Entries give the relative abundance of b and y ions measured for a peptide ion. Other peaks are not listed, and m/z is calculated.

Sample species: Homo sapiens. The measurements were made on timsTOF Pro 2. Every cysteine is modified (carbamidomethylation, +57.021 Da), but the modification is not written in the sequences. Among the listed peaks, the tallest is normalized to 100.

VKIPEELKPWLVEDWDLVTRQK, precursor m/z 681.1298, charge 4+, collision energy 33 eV
228.171 = 55 [b_2]
316.198 = 38 [y_5^2]
341.255 = 30 [b_3]
372.740 = 41 [y_6^2]
469.289 = 31 [b_8^2]
523.293 = 33 [y_8^2]
532.320 = 40 [y_4]
567.350 = 51 [b_5]
580.807 = 26 [y_9^2]
631.389 = 100 [y_5]
645.328 = 60 [y_10^2]
694.862 = 34 [y_11^2]
696.393 = 42 [b_6]
716.932 = 36 [b_12^2]
744.473 = 86 [y_6]
751.404 = 4 [y_12^2]
781.453 = 31 [b_13^2]
809.477 = 20 [b_7]
844.444 = 52 [y_13^2]
859.500 = 41 [y_7]
892.970 = 49 [y_14^2]
937.572 = 27 [b_8]
957.018 = 17 [y_15^2]
989.520 = 37 [b_16^2]
1013.560 = 29 [y_16^2]
1045.579 = 16 [y_8]
1078.081 = 21 [y_17^2]
1095.596 = 22 [b_18^2]
1142.602 = 45 [y_18^2]
1160.606 = 17 [y_9]
1191.129 = 21 [y_19^2]
1220.704 = 17 [b_10]
1289.648 = 14 [y_10]
1388.717 = 7 [y_11]
1501.801 = 11 [y_12]

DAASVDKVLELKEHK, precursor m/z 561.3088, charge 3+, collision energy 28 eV
258.108 = 35 [b_3]
284.172 = 31 [y_2]
345.140 = 13 [b_4]
392.222 = 35 [y_6^2]
413.214 = 15 [y_3]
444.209 = 28 [b_5]
448.764 = 38 [y_7^2]
541.309 = 22 [y_4]
559.236 = 49 [b_6]
562.345 = 29 [y_9^2]
619.859 = 33 [y_10^2]
654.393 = 15 [y_5]
669.393 = 36 [y_11^2]
687.331 = 26 [b_7]
712.909 = 55 [y_12^2]
748.428 = 100 [y_13^2]
783.436 = 18 [y_6]
783.946 = 25 [y_14^2]
786.399 = 21 [b_8]
896.520 = 31 [y_7]
899.483 = 15 [b_9]
995.588 = 18 [y_8]
1238.710 = 14 [y_10]

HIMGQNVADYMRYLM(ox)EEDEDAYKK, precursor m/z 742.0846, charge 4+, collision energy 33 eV
251.150 = 31 [b_2]
382.191 = 20 [b_3]
390.695 = 41 [b_7^2]
438.271 = 21 [y_3]
509.308 = 37 [y_4]
567.271 = 24 [b_5]
624.335 = 27 [y_5]
637.266 = 32 [y_10^2]
681.314 = 100 [b_6]
693.808 = 25 [y_11^2]
708.829 = 26 [b_12^2]
753.378 = 15 [y_6]
780.382 = 25 [b_7]
790.361 = 40 [b_13^2]
868.405 = 31 [y_7]
918.911 = 32 [y_14^2]
920.421 = 23 [b_15^2]
966.446 = 24 [b_9]
984.942 = 29 [b_16^2]
1000.442 = 28 [y_15^2]
1057.956 = 46 [y_16^2]
1093.474 = 37 [y_17^2]
1126.490 = 26 [y_9]
1129.510 = 26 [b_10]
1143.009 = 35 [y_18^2]

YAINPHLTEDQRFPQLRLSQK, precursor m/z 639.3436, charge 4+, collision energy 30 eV
235.108 = 37 [b_2]
348.192 = 25 [b_3]
455.743 = 53 [b_8^2]
462.235 = 37 [b_4]
558.830 = 30 [y_9^2]
559.287 = 30 [b_5]
636.880 = 49 [y_10^2]
696.346 = 20 [b_6]
700.910 = 100 [y_11^2]
793.392 = 38 [b_13^2]
809.430 = 37 [b_7]
873.468 = 94 [y_14^2]
910.478 = 33 [b_8]
930.010 = 31 [y_15^2]
998.540 = 40 [y_16^2]
1047.066 = 64 [y_17^2]
1154.548 = 57 [b_10]

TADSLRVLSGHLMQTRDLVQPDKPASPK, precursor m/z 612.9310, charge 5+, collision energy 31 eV
244.166 = 44 [y_2]
331.198 = 65 [y_3]
420.235 = 98 [y_8^2]
484.264 = 88 [y_9^2]
499.287 = 54 [y_5]
627.382 = 58 [y_6]
742.409 = 30 [y_7]
743.405 = 39 [b_7]
839.462 = 100 [y_8]
840.457 = 68 [y_15^2]
856.489 = 40 [b_8]
905.978 = 48 [y_16^2]
1000.542 = 39 [b_10]
1111.589 = 48 [b_20^2]

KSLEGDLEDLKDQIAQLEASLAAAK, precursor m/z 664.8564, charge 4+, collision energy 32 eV
218.150 = 4 [y_2]
258.145 = 3 [b_5^2]
289.187 = 9 [y_3]
315.658 = 1 [b_6^2]
316.192 = 4 [y_7^2]
329.218 = 5 [b_3]
360.224 = 24 [y_4]
372.200 = 5 [b_7^2]
436.722 = 4 [b_8^2]
437.256 = 10 [y_9^2]
458.261 = 11 [b_4]
473.308 = 6 [y_5]
494.235 = 6 [b_9^2]
501.285 = 8 [y_10^2]
515.282 = 4 [b_5]
536.803 = 7 [y_11^2]
560.340 = 38 [y_6]
614.825 = 6 [b_11^2]
630.309 = 9 [b_6]
631.377 = 71 [y_7]
657.375 = 4 [y_13^2]
672.338 = 7 [b_12^2]
736.367 = 51 [b_13^2]
743.393 = 26 [b_7]
760.420 = 100 [y_8]
778.936 = 9 [y_15^2]
792.909 = 34 [b_14^2]
828.428 = 39 [b_15^2]
835.478 = 4 [y_16^2]
872.436 = 11 [b_8]
873.504 = 63 [y_9]
892.457 = 39 [b_16^2]
892.991 = 3 [y_17^2]
948.999 = 13 [b_17^2]
957.513 = 6 [y_18^2]
987.463 = 16 [b_9]
1001.563 = 13 [y_10]
1013.521 = 8 [b_18^2]
1014.055 = 1 [y_19^2]
1049.039 = 3 [b_19^2]
1072.600 = 2 [y_11]
1092.555 = 6 [b_20^2]
1100.547 = 17 [b_10]
1228.642 = 4 [b_11]
1343.669 = 3 [b_12]
1428.769 = 3 [y_14]
1471.728 = 1 [b_13]
1655.849 = 4 [b_15]

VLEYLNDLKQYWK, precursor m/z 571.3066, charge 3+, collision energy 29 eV
333.192 = 52 [y_2]
547.785 = 68 [y_8^2]
685.859 = 37 [y_10^2]
750.380 = 87 [y_11^2]
752.409 = 100 [y_5]
806.922 = 53 [y_12^2]
847.420 = 7 [b_7]
960.504 = 41 [b_8]
980.520 = 86 [y_7]
1207.647 = 25 [y_9]
1565.800 = 6 [b_12]

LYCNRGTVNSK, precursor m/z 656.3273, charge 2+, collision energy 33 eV
348.188 = 67 [y_3]
447.256 = 100 [y_4]
707.329 = 71 [b_5]
865.398 = 36 [b_7]
875.469 = 64 [y_8]
964.467 = 65 [b_8]
1035.500 = 78 [y_9]
1078.510 = 38 [b_9]
1165.542 = 51 [b_10]

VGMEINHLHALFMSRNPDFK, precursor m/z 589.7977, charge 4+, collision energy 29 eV
294.181 = 74 [y_2]
417.180 = 45 [b_4]
516.258 = 88 [b_9^2]
571.277 = 17 [y_9^2]
663.337 = 45 [y_11^2]
681.853 = 50 [b_12^2]
731.867 = 75 [y_12^2]
747.373 = 100 [b_13^2]
776.405 = 50 [y_6]
788.409 = 86 [y_13^2]
856.938 = 28 [y_14^2]
913.960 = 61 [y_15^2]
994.477 = 56 [y_8]
1031.509 = 7 [b_9]